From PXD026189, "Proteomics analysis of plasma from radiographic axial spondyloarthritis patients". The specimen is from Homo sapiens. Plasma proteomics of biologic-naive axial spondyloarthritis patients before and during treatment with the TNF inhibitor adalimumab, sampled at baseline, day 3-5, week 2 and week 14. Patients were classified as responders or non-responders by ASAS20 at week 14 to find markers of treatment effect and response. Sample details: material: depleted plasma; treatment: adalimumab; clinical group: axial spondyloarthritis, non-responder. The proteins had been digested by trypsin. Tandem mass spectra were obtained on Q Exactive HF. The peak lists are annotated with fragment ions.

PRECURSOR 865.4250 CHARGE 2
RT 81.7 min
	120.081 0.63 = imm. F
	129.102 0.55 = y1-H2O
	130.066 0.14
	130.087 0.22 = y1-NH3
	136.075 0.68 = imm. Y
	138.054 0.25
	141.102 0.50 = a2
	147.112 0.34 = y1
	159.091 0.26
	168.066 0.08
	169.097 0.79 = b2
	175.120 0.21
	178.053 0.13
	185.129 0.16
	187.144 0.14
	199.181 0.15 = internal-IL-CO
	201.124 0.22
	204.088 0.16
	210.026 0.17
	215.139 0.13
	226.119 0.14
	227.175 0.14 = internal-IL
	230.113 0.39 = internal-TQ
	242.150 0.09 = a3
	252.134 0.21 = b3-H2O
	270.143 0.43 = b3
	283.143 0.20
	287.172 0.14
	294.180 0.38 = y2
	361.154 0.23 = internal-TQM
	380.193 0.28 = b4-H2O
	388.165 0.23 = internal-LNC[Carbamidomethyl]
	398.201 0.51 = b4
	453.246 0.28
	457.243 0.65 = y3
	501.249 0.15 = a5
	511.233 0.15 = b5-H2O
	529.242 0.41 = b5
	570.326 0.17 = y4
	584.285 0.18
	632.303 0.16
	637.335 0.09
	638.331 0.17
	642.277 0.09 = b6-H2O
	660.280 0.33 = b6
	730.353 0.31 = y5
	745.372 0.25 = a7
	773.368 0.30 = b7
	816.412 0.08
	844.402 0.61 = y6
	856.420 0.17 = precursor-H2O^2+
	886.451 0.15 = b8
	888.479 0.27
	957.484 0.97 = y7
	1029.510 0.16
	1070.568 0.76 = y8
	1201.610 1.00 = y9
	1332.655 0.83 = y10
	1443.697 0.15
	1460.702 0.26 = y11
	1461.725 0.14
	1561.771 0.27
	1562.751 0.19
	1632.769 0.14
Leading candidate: PATQMMILNC[Carbamidomethyl]IYFK (99%)
Modifications: carbamidomethylation on C10 | Chemical formula: C78H124N18O20S3 | Calculated monoisotopic mass: 1728.8401 Da | Share of listed intensity explained: 75% | Protein's organism: Homo sapiens | Cleavage: one end was not made by the enzyme | Order taken from the database: P1-A2